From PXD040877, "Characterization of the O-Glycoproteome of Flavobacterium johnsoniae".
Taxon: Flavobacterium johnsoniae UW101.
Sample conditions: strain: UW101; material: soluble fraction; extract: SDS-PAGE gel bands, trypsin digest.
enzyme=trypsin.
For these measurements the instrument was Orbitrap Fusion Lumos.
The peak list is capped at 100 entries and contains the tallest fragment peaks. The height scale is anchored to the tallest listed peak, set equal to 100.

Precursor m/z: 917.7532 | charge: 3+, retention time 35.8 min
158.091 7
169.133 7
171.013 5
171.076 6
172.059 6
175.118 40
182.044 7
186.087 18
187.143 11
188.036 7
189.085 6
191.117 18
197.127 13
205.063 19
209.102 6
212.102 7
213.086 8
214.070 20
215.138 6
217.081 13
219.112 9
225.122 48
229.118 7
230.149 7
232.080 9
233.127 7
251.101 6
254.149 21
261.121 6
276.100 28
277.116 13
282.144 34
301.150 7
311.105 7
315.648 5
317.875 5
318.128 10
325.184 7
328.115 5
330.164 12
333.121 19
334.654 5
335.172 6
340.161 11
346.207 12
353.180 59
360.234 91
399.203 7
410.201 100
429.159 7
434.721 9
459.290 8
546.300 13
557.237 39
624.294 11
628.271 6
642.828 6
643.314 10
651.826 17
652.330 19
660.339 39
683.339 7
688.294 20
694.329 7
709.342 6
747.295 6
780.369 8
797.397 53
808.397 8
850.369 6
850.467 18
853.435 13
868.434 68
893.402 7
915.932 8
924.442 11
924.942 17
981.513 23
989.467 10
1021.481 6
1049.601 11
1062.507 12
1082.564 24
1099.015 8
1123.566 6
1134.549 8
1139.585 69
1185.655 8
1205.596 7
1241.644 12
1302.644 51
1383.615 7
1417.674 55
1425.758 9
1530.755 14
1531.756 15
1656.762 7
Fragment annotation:
y1-NH3	158.091
y1	175.118
NA internal	186.087
TI-CO internal	187.143
ES-CO internal	189.085
AF-CO internal	191.117
a2	197.127
GM(ox) internal	205.063
AH internal	209.102
TI internal	215.138
ES internal	217.081
AF internal	219.112
b2	225.122
ID internal	229.118
a3	254.149
AGM(ox) internal	276.100
FE internal	277.116
b3	282.144
DGK internal	301.150
SET internal	318.128
a4	325.184
TID internal	330.164
GAGM(ox) internal	333.121
b4-H2O	335.172
b4	353.180
y3	360.234
y7²⁺	399.203
b5	410.201
y8²⁺	434.721
y5	546.300
b6	557.237
b7	628.271
y12-H2O²⁺	642.828
y6-NH3	643.314
y12²⁺	651.826
y12²⁺ iso1	652.330
y6	660.339
y13²⁺	709.342
y7-NH3	780.369
y7	797.397
y8	868.434
y17-NH3²⁺	915.932
y17²⁺	924.442
y17²⁺ iso1	924.942
y9	981.513
y19²⁺	1062.507
y10	1082.564
y11	1139.585
y12	1302.644
y13	1417.674
y14	1530.755
y14 iso1	1531.756
Proposed sequence: IE(-h2o)GAGM(ox)AFESETIDYGTIAHNADGKR (0.90)
Modified residues: dehydration on E2 and oxidation on M6
Precursor error: -8.3 ppm
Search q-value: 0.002
From protein: DUF1573 domain-containing protein (Fjoh_1722, A5FJ62)
Precursor neutral mass: 2750.238 Da
Residues the ladder does not order: I1-E2, F8-E9, S10-T12, A22-D23, G24-K25